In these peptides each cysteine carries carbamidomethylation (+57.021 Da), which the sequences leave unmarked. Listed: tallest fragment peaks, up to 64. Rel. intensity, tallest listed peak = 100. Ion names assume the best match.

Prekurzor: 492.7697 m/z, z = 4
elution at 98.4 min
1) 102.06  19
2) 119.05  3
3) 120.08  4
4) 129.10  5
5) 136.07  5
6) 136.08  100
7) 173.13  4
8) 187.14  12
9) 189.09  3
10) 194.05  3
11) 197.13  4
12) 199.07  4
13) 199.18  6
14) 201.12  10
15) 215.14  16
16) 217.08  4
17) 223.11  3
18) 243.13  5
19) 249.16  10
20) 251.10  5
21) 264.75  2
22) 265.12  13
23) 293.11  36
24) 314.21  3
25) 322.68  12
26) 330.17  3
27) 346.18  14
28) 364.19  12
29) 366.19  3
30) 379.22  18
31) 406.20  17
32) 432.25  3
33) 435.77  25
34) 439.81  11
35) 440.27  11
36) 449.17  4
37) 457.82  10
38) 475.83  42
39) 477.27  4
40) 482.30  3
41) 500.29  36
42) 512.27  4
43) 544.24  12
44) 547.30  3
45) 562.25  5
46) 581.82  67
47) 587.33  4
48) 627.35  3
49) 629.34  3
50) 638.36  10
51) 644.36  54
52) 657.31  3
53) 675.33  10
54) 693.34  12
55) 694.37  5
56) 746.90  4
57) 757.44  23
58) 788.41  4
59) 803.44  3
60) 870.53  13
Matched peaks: y_3 +HRK (440.27), y_4 +F (587.33), y_5 +G (644.36), y_5²⁺ (322.68), y_6 +I (757.44), y_6²⁺ (379.22), y_7 +L (870.53), y_7²⁺ (435.77), y_8²⁺ +E (500.29), y_9²⁺ +Y (581.82), y_10²⁺ +L (638.36), b_2 +YS (251.10), b_3 +I (364.19), b_4 +L (477.27), b_6 +SE (693.34), y_1-H2O (129.10), y_5-NH3 (627.35), y_11-NH3²⁺ (694.37), b_3-H2O (346.18), b_6-H2O (675.33), b_7-H2O (788.41), a_2 (223.11), int SI-CO (173.13), int SE-CO (189.09), int SE-H2O (199.07), int SI (201.12), int EL-CO (215.14), int SE (217.08), int EL (243.13), int YE-CO (265.12), int YE (293.11), int SIL (314.21), int LSE (330.17), int ELY (406.20), imm(E) (102.06), imm(F) (120.08), imm(Y) (136.08)
Best hit: YSILSELYELIGFHRK
How sure: high
Alternatives: nothing close
PTMs: none | Chemical formula: C93H142N22O25 | Precursor error: -1.0 ppm | Share of listed intensity explained: 79% | Cleavages seen: 11 of 15 | Observed mass: 1967.050 Da | Stretches of unproven order: Y1-S2, S5-E6, H14-K16

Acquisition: The sample comes from Homo sapiens. Sample details: extract: K-GG peptide immunoprecipitation; dose: 10 mg protein input. Protease used: trypsin. How were the ions fragmented? By HCD.